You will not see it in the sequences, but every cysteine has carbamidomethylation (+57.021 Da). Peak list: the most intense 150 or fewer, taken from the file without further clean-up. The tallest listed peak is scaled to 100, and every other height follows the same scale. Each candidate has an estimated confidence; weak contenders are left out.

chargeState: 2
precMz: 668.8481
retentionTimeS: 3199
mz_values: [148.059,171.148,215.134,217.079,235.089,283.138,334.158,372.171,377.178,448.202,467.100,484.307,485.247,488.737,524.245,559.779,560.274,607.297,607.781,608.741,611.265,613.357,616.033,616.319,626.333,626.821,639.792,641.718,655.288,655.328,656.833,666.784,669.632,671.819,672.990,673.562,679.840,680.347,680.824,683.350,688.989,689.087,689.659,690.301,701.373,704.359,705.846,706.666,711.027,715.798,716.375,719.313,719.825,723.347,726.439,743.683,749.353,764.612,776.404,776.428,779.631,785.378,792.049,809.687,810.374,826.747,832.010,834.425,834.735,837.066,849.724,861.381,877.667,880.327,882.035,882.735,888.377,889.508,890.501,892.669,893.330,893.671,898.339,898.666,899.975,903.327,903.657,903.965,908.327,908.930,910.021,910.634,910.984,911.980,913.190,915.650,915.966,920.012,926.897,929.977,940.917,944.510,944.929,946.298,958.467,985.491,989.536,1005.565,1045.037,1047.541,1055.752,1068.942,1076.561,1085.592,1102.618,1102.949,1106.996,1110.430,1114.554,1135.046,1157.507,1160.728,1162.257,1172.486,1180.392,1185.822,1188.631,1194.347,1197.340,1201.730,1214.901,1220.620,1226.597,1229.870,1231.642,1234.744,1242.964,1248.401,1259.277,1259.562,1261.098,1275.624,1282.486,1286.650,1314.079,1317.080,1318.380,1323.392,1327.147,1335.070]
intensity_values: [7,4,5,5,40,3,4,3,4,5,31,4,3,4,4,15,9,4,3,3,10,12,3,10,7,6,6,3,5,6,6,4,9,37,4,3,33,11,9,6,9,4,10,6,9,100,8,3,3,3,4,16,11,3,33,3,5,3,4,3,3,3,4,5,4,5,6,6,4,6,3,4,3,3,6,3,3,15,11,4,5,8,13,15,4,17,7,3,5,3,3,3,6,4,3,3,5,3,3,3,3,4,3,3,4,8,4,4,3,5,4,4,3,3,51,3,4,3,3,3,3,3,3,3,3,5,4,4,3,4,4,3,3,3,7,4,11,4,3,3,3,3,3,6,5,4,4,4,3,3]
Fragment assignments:
148.059: y1
217.079: y2-H2O
235.089: y2
334.158: y3
377.178: internal YNV
448.202: y4
484.307: b4
611.265: y5
613.357: b5
726.439: b6
889.508: b7
1085.592: b9-NH3
1102.618: b9
Candidates, best first: {"IKEIEIYNVSE": 0.99}
Molecular formula: C60H97N13O21 | Monoisotopic mass: 1335.6922 Da | Backbone bonds with an ion: 7 of 10 | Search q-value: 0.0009 | Neutral mass: 1335.682 Da | Peptide ends: one end was not made by the enzyme

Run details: Species: Cuniculiplasma divulgatum. The sample: strain: S5 (JCM 30642T); material: cells; medium: modified DSMZ medium 88. Proteins were proteolysed with trypsin.